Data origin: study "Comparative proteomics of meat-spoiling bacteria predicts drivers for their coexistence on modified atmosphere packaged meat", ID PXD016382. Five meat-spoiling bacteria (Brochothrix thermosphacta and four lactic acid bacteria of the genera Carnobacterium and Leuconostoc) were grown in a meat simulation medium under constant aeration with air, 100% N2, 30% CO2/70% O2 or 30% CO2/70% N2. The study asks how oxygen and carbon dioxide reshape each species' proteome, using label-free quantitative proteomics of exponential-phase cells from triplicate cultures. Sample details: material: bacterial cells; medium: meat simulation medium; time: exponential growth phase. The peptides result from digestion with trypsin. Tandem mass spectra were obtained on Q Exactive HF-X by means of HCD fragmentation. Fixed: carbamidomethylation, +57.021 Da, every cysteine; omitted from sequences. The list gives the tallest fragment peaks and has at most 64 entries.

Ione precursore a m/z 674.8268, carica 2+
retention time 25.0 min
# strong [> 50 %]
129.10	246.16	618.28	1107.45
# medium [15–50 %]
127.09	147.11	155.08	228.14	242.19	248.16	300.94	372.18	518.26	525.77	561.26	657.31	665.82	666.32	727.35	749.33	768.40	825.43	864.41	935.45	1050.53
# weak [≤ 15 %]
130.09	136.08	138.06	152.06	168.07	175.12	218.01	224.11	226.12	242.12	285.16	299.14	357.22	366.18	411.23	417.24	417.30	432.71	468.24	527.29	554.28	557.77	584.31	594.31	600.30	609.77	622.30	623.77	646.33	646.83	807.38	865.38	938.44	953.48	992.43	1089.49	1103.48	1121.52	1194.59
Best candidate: INGEAHGQMYTK 99%
PTMs: none
Elemental formula: C57H89N17O19S
Theoretical neutral mass: 1347.6241 Da
Backbone bonds with an ion: 10 of 11
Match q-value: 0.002
Protein match: Gfo/Idh/MocA family oxidoreductase (RAK27_01730, A0AAW9JYF8)
Taxon: Carnobacterium maltaromaticum
Order not shown by the fragments: G7-Q8
Ion assignments:
y1-H2O: 129.10
y1-NH3: 130.09
imm Y: 136.08
y1: 147.11
b2: 228.14
y2: 248.16
b3: 285.16
y3: 411.23
y7(2+): 432.71
y10(2+): 561.26
a6: 594.31
y11-NH3(2+): 609.77
y11(2+): 618.28
b6: 622.30
prec-H2O(2+): 665.82
prec-NH3(2+): 666.32
y6: 727.35
b8: 807.38
y7: 864.41
y8: 935.45
y10: 1121.52
Probable co-eluting peptide: LKDQDQMEDAR/2 at m/z 674.82, with y1 175.12, b2 242.19, y2 246.16, b3 357.22, b5 600.30, y6 749.33, y8 992.43, b9 1103.48, y9 1107.45